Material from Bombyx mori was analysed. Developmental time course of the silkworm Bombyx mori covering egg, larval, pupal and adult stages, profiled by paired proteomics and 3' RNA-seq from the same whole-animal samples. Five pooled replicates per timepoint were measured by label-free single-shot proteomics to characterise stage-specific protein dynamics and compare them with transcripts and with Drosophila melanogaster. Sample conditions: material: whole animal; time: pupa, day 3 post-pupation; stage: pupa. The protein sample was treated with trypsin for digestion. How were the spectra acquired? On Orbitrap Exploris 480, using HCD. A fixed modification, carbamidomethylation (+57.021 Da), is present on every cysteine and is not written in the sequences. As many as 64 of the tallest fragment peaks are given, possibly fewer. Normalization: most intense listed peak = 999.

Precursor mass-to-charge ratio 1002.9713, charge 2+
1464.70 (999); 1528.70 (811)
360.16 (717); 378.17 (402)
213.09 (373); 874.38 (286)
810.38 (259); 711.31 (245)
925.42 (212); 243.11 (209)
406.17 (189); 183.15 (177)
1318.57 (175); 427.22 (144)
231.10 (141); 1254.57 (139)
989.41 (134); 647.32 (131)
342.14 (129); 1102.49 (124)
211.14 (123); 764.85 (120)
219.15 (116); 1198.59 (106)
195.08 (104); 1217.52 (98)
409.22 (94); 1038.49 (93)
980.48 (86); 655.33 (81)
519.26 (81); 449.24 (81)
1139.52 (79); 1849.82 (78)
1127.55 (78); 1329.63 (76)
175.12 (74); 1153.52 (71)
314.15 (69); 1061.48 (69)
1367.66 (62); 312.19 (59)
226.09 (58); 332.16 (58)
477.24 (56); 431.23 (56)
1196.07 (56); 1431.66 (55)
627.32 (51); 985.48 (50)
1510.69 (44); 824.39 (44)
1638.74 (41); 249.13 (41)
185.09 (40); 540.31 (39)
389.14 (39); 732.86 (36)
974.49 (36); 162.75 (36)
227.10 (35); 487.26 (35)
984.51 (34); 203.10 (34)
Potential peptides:
  ETFVPLTDIDYPYM[Oxidation]RE [secure, 99%]
PTMs: oxidation on M14; Matched intensity: 70%; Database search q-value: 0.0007; Protein's organism: Bombyx mori; Neutral mass: 2003.928 Da; Order taken from the database: E1-T2, P12-E16
Fragment matches: 1464.70 y12-CH4SO; 1528.70 y12; 360.16 b3-H2O; 378.17 b3; 213.09 b2-H2O; 874.38 y6; 810.38 y6-CH4SO; 711.31 y5; 183.15 PL-CO internal; 1318.57 y10; 427.22 PLTD internal; 231.10 b2; 1254.57 y10-CH4SO; 989.41 y7; 647.32 y5-CH4SO; 1102.49 y8; 211.14 PL internal; 764.85 y12++; 1217.52 y9; 1038.49 y8-CH4SO; 655.33 PLTDID internal; 449.24 a4; 1153.52 y9-CH4SO; 312.19 PLT internal; 477.24 b4; 1431.66 y11; 1510.69 y12-H2O; 540.31 PLTDI internal; 732.86 y12-CH4SO++; 203.10 a2
Looks chimeric with: NQYLVLGVGTNPNGDHMAFGVNSVDSFR, 3+, precursor 1003.48. Ions: 175.12 y1; 243.11 b2; 406.17 b3; 409.22 y3; 519.26 b4; 824.39 y7; 980.48 y9; 1127.55 y10; 1198.59 y11; 1329.63 y12; 1638.74 y15; 1849.82 y17